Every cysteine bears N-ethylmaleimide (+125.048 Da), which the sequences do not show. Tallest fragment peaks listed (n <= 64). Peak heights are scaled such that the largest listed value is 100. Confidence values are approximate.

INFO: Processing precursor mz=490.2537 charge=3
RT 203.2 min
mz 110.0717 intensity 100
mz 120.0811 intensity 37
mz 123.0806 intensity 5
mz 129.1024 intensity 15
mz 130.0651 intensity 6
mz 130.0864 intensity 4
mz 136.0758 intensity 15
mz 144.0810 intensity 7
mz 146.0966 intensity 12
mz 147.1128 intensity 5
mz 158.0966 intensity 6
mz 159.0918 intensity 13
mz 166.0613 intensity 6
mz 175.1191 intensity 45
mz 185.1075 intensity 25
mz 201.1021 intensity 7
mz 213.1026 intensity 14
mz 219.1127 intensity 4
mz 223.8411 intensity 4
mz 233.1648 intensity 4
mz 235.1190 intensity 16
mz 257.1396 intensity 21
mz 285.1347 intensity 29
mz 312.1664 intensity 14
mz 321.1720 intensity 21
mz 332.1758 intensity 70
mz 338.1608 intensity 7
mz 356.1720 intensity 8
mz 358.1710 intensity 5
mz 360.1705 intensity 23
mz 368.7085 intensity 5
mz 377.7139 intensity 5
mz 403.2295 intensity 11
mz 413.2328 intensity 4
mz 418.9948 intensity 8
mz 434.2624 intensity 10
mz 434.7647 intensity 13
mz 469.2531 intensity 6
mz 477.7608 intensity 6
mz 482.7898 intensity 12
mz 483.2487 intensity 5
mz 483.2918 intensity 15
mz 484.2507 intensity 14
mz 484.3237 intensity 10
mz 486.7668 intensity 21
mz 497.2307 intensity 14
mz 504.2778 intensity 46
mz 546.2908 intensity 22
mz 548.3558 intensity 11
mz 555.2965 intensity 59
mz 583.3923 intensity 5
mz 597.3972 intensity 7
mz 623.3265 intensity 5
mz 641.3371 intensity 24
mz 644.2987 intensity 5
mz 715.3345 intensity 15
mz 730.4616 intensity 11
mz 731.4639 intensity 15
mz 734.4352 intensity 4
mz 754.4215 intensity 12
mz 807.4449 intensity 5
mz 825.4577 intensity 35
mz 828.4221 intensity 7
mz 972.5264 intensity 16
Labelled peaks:
175.1191 → y1 +R
403.2295 → y3 +LD
504.2778 → y4 +T
641.3371 → y5 +H
321.1720 → y5++
754.4215 → y6 +L
377.7139 → y6++
825.4577 → y7 +A
413.2328 → y7++
972.5264 → y8 +F
486.7668 → y8++
555.2965 → y9++ +H
360.1705 → b2 +[+26.0157]-FW
497.2307 → b3 +H
644.2987 → b4 +F
715.3345 → b5 +A
358.1710 → b5++
828.4221 → b6 +L
623.3265 → y5-H2O
312.1664 → y5-H2O++
368.7085 → y6-H2O++
807.4449 → y7-H2O
477.7608 → y8-H2O++
546.2908 → y9-H2O++
146.0966 → a1
332.1758 → a2
484.2507 → p-H2O+++
219.1127 → int. FA
257.1396 → int. HF-CO
285.1347 → int. HF
356.1720 → int. HFA
469.2531 → int. HFAL
110.0717 → immonium H
120.0811 → immonium F
159.0918 → immonium W
Interpretation: [+26.0157]-FWHFALHTLDR [fairly confident]
Modified residues: an acetaldehyde adduct on the N-terminus
Theoretical neutral mass: 1467.7412 Da
Mass error: -1.3 ppm
Explained intensity: 73%
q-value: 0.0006
Observed mass: 1467.739 Da
Order not fixed by the main ion series: F1-W2, L9-D10

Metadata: Derived from Drosophila melanogaster. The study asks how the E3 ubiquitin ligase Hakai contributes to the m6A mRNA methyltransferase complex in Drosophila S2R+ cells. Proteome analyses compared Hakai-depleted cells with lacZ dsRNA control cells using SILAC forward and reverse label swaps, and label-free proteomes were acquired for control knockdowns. Recorded for this sample: strain: S2R+; material: cells; genotype: control knockdown (lacZ dsRNA). Protein digestion was performed with trypsin. Instrument: Q Exactive Plus, HCD.